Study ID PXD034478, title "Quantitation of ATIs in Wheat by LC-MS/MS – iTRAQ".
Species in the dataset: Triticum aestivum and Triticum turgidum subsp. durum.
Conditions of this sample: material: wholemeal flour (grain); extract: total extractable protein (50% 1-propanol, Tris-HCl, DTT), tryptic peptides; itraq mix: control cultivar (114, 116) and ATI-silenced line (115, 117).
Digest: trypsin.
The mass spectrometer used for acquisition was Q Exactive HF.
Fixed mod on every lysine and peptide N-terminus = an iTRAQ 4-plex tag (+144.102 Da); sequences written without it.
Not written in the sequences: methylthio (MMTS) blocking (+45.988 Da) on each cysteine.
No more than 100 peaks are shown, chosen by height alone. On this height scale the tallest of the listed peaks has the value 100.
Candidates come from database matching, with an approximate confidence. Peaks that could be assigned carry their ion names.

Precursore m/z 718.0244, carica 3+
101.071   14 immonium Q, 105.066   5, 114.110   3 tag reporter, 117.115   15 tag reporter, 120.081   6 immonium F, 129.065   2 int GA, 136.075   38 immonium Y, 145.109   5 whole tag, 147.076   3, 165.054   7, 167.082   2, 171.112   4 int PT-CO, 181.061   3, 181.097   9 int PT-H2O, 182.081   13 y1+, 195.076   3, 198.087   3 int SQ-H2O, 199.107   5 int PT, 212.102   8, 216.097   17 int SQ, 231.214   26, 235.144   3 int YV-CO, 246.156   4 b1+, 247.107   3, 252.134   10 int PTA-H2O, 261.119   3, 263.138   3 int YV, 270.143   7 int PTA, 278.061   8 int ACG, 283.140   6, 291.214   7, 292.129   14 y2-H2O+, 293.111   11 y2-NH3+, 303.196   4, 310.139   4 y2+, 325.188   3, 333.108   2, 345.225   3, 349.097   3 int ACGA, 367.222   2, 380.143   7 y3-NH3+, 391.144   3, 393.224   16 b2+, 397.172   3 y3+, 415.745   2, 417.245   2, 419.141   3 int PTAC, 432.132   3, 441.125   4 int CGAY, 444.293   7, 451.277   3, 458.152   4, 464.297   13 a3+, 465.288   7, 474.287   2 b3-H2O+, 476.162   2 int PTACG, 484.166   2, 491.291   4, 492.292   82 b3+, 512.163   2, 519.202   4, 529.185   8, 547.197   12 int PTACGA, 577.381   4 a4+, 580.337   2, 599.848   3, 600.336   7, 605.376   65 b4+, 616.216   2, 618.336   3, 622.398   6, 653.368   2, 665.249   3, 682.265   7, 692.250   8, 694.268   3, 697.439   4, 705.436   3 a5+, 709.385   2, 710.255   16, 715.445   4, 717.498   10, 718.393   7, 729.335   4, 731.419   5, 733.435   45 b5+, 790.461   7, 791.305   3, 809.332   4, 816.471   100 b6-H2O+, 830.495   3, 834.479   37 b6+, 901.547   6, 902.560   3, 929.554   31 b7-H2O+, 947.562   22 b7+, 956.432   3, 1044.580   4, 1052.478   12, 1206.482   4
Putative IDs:
1. TFVLQTLPTACGAYVSQY (confident, 99%)
Elemental formula: C95[13C]3H150N21[15N]O28S2
Calculated mass: 2151.0502 Da
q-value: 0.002
Observed mass: 2151.051 Da
Order not fixed by the main ion series: P8-V15